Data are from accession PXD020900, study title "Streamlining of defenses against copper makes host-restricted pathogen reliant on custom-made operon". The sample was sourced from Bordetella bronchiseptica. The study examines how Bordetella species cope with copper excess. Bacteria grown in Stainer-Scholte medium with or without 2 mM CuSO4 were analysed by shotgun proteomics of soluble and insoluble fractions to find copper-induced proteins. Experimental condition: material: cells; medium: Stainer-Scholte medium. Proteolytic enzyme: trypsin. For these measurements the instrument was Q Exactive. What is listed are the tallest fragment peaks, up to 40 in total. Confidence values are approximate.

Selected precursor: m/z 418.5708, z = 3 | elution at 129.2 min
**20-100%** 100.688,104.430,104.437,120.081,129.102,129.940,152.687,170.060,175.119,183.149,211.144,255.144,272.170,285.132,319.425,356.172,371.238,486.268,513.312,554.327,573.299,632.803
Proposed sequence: FHAVILSDVPR
Confidence: high
Mods: none
Matched intensity: 35%
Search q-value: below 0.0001
Protein: ATPase, AFG1 family (L490_3434, A0ABR4RDR3)
Position in protein: 280-290
Taxon: Bordetella bronchiseptica
Precursor neutral mass: 1252.691 Da
Order not shown by the fragments: F1-H2, V4-L6
Peak labels:
- F immonium, 120.081
- y1, 175.119
- y2-NH3, 255.144
- y2, 272.170
- b2, 285.132
- b3, 356.172
- y3, 371.238
- y4, 486.268
- y5, 573.299